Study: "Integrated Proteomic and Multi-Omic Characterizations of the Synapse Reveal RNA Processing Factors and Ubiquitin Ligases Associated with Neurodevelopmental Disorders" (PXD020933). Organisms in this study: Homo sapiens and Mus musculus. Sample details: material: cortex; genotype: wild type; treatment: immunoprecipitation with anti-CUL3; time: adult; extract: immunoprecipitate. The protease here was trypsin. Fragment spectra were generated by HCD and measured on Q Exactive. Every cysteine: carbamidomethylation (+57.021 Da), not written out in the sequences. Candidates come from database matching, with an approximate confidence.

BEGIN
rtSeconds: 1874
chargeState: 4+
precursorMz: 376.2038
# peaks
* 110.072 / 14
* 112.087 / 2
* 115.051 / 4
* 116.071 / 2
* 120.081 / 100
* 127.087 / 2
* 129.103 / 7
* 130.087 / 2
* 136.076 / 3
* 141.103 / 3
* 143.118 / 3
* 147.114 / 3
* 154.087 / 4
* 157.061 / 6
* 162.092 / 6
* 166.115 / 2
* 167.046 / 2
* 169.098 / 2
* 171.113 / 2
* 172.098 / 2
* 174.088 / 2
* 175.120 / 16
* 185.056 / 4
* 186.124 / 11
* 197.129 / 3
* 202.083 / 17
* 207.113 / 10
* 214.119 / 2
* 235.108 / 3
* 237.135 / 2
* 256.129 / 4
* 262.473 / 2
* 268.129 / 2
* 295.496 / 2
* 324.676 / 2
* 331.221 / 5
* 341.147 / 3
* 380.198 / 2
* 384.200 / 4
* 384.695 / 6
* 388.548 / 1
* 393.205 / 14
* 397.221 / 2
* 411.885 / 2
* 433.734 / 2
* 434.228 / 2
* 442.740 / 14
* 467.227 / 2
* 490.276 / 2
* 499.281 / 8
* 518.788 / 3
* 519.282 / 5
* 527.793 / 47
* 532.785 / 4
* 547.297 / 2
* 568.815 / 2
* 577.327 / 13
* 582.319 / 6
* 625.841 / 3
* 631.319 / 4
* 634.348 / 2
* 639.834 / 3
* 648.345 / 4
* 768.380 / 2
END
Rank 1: FSNVGLVHTSERR - very high, 99%
Elemental formula: C64H104N22O20 | Calculated monoisotopic mass: 1500.7797 Da | Explained intensity: 80% | Bond coverage: 10 of 12 | Precursor neutral mass: 1500.786 Da | Order not fixed by the main ion series: F1-S2, S10-E11
Peak assignments:
mz,ion
110.072,imm. H
112.087,imm. R-NH3
120.081,imm. F
143.118,internal GL-CO
166.115,y2(2+)
171.113,internal GL
174.088,internal SN-CO
175.120,y1
186.124,internal NV-CO
202.083,internal SN
207.113,a2
214.119,internal NV
235.108,b2
237.135,internal VH
262.473,y6(3+)
295.496,y7(3+)
324.676,y5(2+)
331.221,y2
384.200,y6-H2O(2+)
384.695,y6-NH3(2+)
393.205,y6(2+)
433.734,y7-H2O(2+)
434.228,y7-NH3(2+)
442.740,y7(2+)
490.276,y8-H2O(2+)
499.281,y8(2+)
518.788,y9-H2O(2+)
519.282,y9-NH3(2+)
527.793,y9(2+)
547.297,y4
568.815,y10-NH3(2+)
577.327,y10(2+)
625.841,y11-NH3(2+)
631.319,y5-NH3
634.348,y11(2+)
648.345,y5
768.380,y6-NH3